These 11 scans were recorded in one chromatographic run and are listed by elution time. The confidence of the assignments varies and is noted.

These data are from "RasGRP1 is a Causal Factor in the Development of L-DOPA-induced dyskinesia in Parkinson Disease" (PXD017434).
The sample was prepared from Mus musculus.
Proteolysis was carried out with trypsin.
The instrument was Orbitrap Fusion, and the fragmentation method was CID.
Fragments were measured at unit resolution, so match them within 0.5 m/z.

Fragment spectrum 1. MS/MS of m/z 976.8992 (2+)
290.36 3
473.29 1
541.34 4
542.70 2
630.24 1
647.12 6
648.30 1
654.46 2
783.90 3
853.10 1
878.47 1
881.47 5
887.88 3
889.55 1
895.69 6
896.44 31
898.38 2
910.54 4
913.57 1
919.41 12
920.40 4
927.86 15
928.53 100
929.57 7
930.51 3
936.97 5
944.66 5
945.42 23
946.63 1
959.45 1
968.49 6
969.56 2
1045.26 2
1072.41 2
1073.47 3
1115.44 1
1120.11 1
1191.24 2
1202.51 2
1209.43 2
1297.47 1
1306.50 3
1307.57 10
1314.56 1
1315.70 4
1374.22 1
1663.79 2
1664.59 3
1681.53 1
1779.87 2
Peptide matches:
1. (+229.16)-QNS(+79.97)LEYM(+15.99)DQNDDR - 0.90
Elemental formula: C72[13C]4H119N21[15N]O34PS; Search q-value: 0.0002; Protein match: Hepatic and glial cell adhesion molecule (Hepacam, Q640R3); Residues whose order the peaks leave open: Q1-E5, Y6-D8, Q9-D11, D12-R13
Ion assignments: y2 290.36, b3-H3PO4 541.34, y5 647.12, y5 M+1 648.30, b4-H3PO4 654.46, b5 881.47, precursor-H3PO4^2 927.86, y8 1072.41, b8 1306.50, b11 1663.79

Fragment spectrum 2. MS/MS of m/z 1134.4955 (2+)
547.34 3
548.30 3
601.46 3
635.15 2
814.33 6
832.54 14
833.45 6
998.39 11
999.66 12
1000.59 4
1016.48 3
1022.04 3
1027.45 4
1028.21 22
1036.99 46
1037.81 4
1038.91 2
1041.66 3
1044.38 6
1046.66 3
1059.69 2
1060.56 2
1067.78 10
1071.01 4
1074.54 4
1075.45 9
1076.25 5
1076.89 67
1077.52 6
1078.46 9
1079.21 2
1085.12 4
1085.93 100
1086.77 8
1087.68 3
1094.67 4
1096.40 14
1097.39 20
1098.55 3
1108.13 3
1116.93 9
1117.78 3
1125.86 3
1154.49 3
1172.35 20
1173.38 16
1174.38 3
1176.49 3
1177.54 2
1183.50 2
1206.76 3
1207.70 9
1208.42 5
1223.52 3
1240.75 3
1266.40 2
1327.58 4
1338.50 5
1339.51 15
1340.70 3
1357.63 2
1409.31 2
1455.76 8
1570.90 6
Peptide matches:
1. (+229.16)-S(+79.97)QSSDTEQPS(+79.97)PTSGGGK(+229.16) - 0.35
2. (+229.16)-SQSS(+79.97)DTEQPS(+79.97)PTSGGGK(+229.16) - 0.25
3. (+229.16)-SQS(+79.97)SDTEQPS(+79.97)PTSGGGK(+229.16) - 0.25
Positional isomers that this scan does not fully resolve.
Protein match: Eukaryotic translation initiation factor 4B (Eif4b, Q8BGD9)
Ion assignments, assuming the first: y4 547.34, b4-H3PO4 601.46, b5 814.33, y7 832.54, y7 M+1 833.45, y9-H3PO4 998.39, y8 999.66, y8 M+1 1000.59, a7 1016.48, b7-NH3 1027.45, b7 1044.38, b8-H3PO4 1074.54, y9-H2O 1078.46, precursor-H3PO4^2 1085.93, y9 1096.40, b8-H2O 1154.49, b8 1172.35, b8 M+1 1173.38, b10-H3PO4 1338.50

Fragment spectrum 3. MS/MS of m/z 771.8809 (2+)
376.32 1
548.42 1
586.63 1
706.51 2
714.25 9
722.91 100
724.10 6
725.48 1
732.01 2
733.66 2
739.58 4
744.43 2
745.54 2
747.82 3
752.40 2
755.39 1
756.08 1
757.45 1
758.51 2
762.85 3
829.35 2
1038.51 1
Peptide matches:
1. (+229.16)-LSGGAVPSAS(+79.97)MTR - 0.45
2. (+229.16)-LSGGAVPS(+79.97)ASMTR - 0.40
Positional isomers that this scan does not fully resolve.
Protein match: Protein NDRG4 (Ndrg4, Q8BTG7)
Ion assignments, assuming the first: b6 714.25, precursor-H3PO4^2 722.91, y6 732.01, precursor-H2O^2 762.85, y7 829.35, b10-H3PO4 1038.51

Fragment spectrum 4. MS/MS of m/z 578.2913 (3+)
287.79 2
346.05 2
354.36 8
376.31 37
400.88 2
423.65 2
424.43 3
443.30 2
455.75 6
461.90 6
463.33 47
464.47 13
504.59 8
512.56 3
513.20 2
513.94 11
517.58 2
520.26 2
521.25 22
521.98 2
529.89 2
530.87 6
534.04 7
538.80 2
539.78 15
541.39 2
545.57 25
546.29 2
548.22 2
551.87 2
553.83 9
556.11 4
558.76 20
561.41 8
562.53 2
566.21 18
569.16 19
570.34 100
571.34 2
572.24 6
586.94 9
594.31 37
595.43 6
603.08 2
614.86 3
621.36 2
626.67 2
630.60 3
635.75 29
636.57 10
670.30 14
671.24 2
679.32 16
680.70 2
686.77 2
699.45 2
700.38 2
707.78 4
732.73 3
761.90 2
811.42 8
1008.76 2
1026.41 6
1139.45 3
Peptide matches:
1. (+229.16)-S(+79.97)PSTESQLMSK(+229.16) - 0.55
2. (+229.16)-SPS(+79.97)TESQLMSK(+229.16) - 0.25
3. (+229.16)-SPST(+79.97)ESQLMSK(+229.16) - 0.15
Positional isomers that this scan does not fully resolve.
Protein match: Beta-adducin (Add2, Q9QYB8)
Ion assignments, assuming the first: y4^2 354.36, y1 376.31, y6^2 461.90, y2 463.33, y2 M+1 464.47, b7^2 513.94, b8-H3PO4^2 521.25, precursor-H3PO4^3 545.57, b8^2 570.34, b9-H3PO4^2 586.94, y3 594.31, y3 M+1 595.43, b10-H3PO4^2 630.60, b9^2 635.75, b10-H2O^2 670.30, b10^2 679.32, b5 811.42, b7 1026.41, b8 1139.45

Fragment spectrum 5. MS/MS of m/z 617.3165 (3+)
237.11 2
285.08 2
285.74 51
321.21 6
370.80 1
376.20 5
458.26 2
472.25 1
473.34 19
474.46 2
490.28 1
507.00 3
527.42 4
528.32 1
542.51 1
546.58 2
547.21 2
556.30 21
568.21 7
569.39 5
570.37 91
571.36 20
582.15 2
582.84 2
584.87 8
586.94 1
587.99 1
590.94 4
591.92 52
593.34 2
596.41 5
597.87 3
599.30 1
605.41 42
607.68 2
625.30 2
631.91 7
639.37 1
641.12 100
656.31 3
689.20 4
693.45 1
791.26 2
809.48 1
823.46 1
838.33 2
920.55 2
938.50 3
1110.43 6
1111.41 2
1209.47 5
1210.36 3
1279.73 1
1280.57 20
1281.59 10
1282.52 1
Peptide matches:
1. (+229.16)-DLS(+79.97)PSEGDVAPPK(+229.16) - 0.99
Elemental formula: C72[13C]8H131N16[15N]2O29P; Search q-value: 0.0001; Protein match: Capping protein inhibiting regulator of actin like (Cracdl, E9Q3M9); Residues whose order the peaks leave open: D1-L2, P4-E6, G7-D8
Ion assignments: y2^2 237.11, y3^2 285.74, y4^2 321.21, y1 376.20, b2 458.26, y2 473.34, y2 M+1 474.46, b8-H3PO4^2 507.00, b3-H3PO4 527.42, b3-H3PO4 M+1 528.32, y3 570.37, y3 M+1 571.36, b10-H3PO4^2 591.92, b9-H2O^2 596.41, b9^2 605.41, b3 625.30, b10-H2O^2 631.91, b10^2 641.12, b6 938.50, b8 1110.43, b9 1209.47, b9 M+1 1210.36, b10 1280.57, b10 M+1 1281.59

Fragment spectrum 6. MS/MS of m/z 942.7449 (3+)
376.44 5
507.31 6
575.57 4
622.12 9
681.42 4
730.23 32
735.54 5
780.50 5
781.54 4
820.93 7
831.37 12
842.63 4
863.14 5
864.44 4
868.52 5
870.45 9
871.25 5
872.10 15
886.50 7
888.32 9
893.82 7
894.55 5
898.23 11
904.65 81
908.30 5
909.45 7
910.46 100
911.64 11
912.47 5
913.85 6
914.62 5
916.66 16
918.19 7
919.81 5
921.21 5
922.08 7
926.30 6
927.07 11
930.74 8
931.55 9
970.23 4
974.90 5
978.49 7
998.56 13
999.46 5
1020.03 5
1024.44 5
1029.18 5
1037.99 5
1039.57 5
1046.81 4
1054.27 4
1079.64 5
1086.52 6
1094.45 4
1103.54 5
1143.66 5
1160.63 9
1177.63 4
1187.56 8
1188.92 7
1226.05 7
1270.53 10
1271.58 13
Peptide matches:
1. (+229.16)-EENQTGPTTT(+79.97)PS(+79.97)DTQDLDMK(+229.16) - 0.50
2. (+229.16)-EENQTGPTTTPS(+79.97)DT(+79.97)QDLDMK(+229.16) - 0.15
3. (+229.16)-EENQTGPTTT(+79.97)PSDT(+79.97)QDLDMK(+229.16) - 0.10
4. (+229.16)-EENQTGPTT(+79.97)T(+79.97)PSDTQDLDMK(+229.16) - 0.05
Positional isomers that this scan does not fully resolve.
Protein match: Paralemmin-1 (Palm, Q9Z0P4)
Ion assignments, assuming the first: y2 507.31, y3 622.12, b4 or y10^2 730.23, b5 831.37, b6-H2O 870.45, b6-H2O M+1 871.25, b6 888.32, precursor-H3PO4^3 910.46, y6 978.49, y15^2 998.56, y7 1079.64, b8 1086.52, b18^2 1160.63, b9 1187.56, b10-H3PO4 1270.53

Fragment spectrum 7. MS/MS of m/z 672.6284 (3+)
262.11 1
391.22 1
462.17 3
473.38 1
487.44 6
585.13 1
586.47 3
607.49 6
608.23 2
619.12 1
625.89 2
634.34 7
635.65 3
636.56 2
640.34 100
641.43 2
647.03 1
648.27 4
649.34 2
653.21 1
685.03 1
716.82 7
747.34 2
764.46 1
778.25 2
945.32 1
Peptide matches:
1. (+229.16)-STS(+79.97)PPPS(+79.97)PEVWAESR - 0.65
2. (+229.16)-S(+79.97)TSPPPS(+79.97)PEVWAESR - 0.20
3. (+229.16)-ST(+79.97)SPPPS(+79.97)PEVWAESR - 0.10
Positional isomers that this scan does not fully resolve.
Protein match: Dematin (Dmtn, Q9WV69)
Ion assignments, assuming the first: y4 462.17, b9-H3PO4^2 586.47, precursor-H3PO4^3 640.34, y5 648.27, y5 M+1 649.34, y12^2 716.82, b7-H3PO4 945.32

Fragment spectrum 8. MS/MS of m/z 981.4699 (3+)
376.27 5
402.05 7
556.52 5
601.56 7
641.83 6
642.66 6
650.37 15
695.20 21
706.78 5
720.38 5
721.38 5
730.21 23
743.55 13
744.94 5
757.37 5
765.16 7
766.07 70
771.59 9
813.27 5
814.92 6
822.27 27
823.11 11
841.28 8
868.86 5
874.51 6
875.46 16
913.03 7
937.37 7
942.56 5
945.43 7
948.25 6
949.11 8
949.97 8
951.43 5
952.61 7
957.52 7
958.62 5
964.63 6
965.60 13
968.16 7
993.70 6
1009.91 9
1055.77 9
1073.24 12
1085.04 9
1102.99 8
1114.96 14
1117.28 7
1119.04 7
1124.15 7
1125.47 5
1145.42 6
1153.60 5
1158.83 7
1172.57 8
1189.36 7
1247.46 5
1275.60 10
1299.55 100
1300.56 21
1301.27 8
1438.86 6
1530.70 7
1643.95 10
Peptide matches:
1. (+229.16)-EPTSVSDSENIAAIPS(+79.97)PVTS(+79.97)PVLSR - 0.55
2. (+229.16)-EPTSVSDSENIAAIPS(+79.97)PVTSPVLS(+79.97)R - 0.25
Positional isomers that this scan does not fully resolve.
Protein match: Phospholipase DDHD1 (Ddhd1, Q80YA3)
Ion assignments, assuming the first: y11-H3PO4^2 601.56, y11^2 650.37, b11^2 695.20, y6-H2O 720.38, b12^2 730.21, b5 743.55, b13^2 766.07, b14^2 or y7-NH3 822.27, b7 945.43, precursor-H3PO4^3 949.11, b19^2 1102.99, b10 1275.60, y11 1299.55, y11 M+1 1300.56, b13 1530.70, b14 1643.95

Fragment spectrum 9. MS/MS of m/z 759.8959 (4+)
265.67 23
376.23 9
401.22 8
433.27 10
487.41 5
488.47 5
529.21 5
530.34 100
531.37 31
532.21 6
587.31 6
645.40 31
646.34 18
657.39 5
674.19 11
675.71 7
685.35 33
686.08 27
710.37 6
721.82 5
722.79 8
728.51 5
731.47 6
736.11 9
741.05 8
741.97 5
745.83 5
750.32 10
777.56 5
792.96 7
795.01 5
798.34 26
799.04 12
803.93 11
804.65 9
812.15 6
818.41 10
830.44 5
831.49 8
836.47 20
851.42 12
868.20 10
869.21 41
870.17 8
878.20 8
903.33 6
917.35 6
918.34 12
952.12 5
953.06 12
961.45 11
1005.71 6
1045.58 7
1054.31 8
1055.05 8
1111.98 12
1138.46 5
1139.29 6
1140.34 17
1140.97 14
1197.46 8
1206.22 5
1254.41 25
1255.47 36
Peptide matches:
1. (+229.16)-VLTPTQVMNRPSS(+79.97)ISWDGLDPGK(+229.16) - 0.60
2. (+229.16)-VLTPTQVMNRPS(+79.97)SISWDGLDPGK(+229.16) - 0.25
3. (+229.16)-VLTPTQVMNRPSSIS(+79.97)WDGLDPGK(+229.16) - 0.10
Positional isomers that this scan does not fully resolve.
Protein match: Phosphatidylethanolamine-binding protein 1 (Pebp1, P70296)
Ion assignments, assuming the first: y3^2 265.67, y1 376.23, y2 433.27, y3 530.34, y3 M+1 531.37, y4 645.40, b10^2 685.35, b13-H3PO4^2 812.15, b6-H2O 851.42, b15-H2O^2 952.12, b15^2 961.45, b16^2 1054.31, b17^2 1111.98, b18^2 1140.34, b20^2 1254.41

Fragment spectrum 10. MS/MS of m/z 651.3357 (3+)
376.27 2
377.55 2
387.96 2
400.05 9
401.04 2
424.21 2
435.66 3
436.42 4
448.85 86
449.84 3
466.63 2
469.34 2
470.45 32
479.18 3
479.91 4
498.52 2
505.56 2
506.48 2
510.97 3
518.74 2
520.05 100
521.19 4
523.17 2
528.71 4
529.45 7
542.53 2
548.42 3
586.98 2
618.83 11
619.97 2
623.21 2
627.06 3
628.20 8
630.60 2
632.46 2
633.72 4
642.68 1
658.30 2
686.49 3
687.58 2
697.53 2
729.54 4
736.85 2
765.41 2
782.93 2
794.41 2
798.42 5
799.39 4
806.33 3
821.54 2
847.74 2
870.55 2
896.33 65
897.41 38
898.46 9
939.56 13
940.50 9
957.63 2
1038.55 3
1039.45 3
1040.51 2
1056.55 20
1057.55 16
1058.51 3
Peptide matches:
1. (+229.16)-DLDLLASVPS(+79.97)PSSVSR - 0.80
2. (+229.16)-DLDLLASVPSPS(+79.97)SVSR - 0.05
Positional isomers that this scan does not fully resolve.
Protein match: Stromal membrane-associated protein 2 (Smap2, Q7TN29)
Ion assignments, assuming the first: y8^2 448.85, b8-H2O^2 520.05, precursor-H3PO4^3 618.83, y6 632.46, y12^2 633.72, b4 686.49, y8-H3PO4 798.42, y8 896.33, y8 M+1 897.41, b7-H2O 939.56, b7-H2O M+1 940.50, b7 957.63, b8-H2O 1038.55, b8 1056.55, b8 M+1 1057.55

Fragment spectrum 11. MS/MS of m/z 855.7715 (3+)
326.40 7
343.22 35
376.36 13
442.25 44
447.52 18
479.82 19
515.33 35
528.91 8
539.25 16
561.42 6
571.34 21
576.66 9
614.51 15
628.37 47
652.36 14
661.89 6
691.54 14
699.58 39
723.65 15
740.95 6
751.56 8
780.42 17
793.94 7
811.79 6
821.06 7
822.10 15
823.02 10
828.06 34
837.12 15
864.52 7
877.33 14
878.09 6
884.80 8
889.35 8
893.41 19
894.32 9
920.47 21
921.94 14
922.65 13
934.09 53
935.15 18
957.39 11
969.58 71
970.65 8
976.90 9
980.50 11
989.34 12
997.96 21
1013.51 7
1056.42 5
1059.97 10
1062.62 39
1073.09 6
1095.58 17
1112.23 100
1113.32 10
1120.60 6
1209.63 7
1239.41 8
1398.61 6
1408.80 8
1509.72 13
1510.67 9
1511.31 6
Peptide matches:
1. (+229.16)-TALPTS(+79.97)GSSTGELELLAGEVPAR - 0.30
2. (+229.16)-TALPTSGS(+79.97)STGELELLAGEVPAR - 0.20
3. (+229.16)-TALPTSGSS(+79.97)TGELELLAGEVPAR - 0.15
4. (+229.16)-TALPT(+79.97)SGSSTGELELLAGEVPAR - 0.15
Positional isomers that this scan does not fully resolve.
Ion assignments, assuming the first: y3 343.22, y4 442.25, b3 515.33, y5 571.34, y6 628.37, y7 or b12^2 699.58, b14^2 821.06, b15^2 877.33, b17-H3PO4^2 or b7-NH3 920.47, b16^2 934.09, b17^2 969.58, b18^2 997.96, b19^2 1062.62, b20^2 1112.23, b12 1398.61